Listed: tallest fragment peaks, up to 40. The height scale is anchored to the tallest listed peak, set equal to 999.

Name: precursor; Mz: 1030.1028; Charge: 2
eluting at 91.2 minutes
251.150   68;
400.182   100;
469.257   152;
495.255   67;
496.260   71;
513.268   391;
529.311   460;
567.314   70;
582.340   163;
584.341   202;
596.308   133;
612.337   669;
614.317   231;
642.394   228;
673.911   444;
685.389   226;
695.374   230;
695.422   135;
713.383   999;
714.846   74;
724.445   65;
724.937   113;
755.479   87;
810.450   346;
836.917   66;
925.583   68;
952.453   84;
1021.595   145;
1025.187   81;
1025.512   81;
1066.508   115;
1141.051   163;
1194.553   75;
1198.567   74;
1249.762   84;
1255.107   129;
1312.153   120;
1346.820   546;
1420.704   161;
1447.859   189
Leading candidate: (+57.02)-GGVELVTPPLNGLILPGVTR
Assignment confidence: outside chance
Also possible: GGVE(+57.02)LVTPPLNGLILPGVTR (outside chance)
The fragments leave the site open.
Measured neutral mass: 2058.191 Da
Annotation (first sequence): 529.311 = y5, 642.394 = y6, 755.479 = y7, 925.583 = y9, 1249.762 = y12, 1346.820 = y13, 673.911 = y13 2+, 1447.859 = y14, 724.445 = y14 2+, 400.182 = b4, 513.268 = b5, 612.337 = b6, 713.383 = b7, 495.255 = b5-H2O, 695.374 = b7-H2O, 584.341 = a6, 685.389 = a7, 1021.595 = parent-NH3 2+

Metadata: Sample from Adineta vaga. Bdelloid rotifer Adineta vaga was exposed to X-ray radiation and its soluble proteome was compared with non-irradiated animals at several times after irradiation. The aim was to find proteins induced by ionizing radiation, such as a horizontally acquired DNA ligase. Conditions of this sample: material: whole animal soluble protein extract. Protease: trypsin. Data were collected on timsTOF Pro.